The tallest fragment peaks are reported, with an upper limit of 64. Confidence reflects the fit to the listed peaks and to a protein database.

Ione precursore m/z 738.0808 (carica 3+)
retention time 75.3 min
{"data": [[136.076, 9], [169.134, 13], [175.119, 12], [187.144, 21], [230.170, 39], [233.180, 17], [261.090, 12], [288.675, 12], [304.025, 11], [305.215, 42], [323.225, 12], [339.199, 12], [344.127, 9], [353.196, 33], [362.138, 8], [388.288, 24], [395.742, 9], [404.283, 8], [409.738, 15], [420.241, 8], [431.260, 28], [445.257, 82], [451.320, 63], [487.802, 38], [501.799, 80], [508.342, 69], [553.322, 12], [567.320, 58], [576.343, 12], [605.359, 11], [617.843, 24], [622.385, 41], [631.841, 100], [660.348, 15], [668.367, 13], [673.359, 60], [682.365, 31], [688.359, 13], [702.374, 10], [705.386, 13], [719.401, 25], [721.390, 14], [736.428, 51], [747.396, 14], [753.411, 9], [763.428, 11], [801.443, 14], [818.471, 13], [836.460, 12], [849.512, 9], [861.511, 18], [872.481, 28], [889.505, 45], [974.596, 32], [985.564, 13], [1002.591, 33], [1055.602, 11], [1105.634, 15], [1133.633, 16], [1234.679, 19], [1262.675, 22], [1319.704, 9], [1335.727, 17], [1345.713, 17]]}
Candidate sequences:
1. (tmtpro)-RDEIAIMETINNGK(tmtpro) (very high)
Modifications: a TMTpro tag on the N-terminus and a TMTpro tag on K14
Molecular formula: C82[13C]14H164N22[15N]4O30S
Calculated mass: 2211.2178 Da
Error: +1.2 ppm
Matched intensity: 73%
Bonds covered: 12 of 13
Organism: Rattus norvegicus
Observed mass: 2211.221 Da
Peak assignments: 451.320: y(1), 508.342: y(2), 622.385: y(3), 736.428: y(4), 849.512: y(5), 576.343: b(2), 288.675: b(2)^2, 705.386: b(3), 353.196: b(3)^2, 818.471: b(4), 409.738: b(4)^2, 889.505: b(5), 445.257: b(5)^2, 1002.591: b(6), 501.799: b(6)^2, 1133.633: b(7), 567.320: b(7)^2, 1262.675: b(8), 631.841: b(8)^2, 682.365: b(9)^2, 605.359: y(3)-NH3, 719.401: y(4)-NH3, 688.359: b(3)-NH3, 801.443: b(4)-NH3, 872.481: b(5)-NH3, 985.564: b(6)-NH3, 1345.713: b(9)-H2O, 673.359: b(9)-H2O^2, 861.511: a(5), 974.596: a(6), 1105.634: a(7), 1234.679: a(8), 261.090: internal ME, 344.127: internal MET-H2O, 362.138: internal MET, 305.215: whole tag

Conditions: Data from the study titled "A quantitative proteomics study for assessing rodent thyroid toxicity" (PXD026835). The sample originates from Rattus norvegicus. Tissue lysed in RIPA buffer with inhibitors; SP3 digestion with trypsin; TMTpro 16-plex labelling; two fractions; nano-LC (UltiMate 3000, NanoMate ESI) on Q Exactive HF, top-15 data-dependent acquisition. Experimental condition: strain: Wistar (RjHan:WI), male; material: liver; fraction: 1. For digestion, trypsin was used. The instrument was Q Exactive HF, and the fragmentation method was HCD.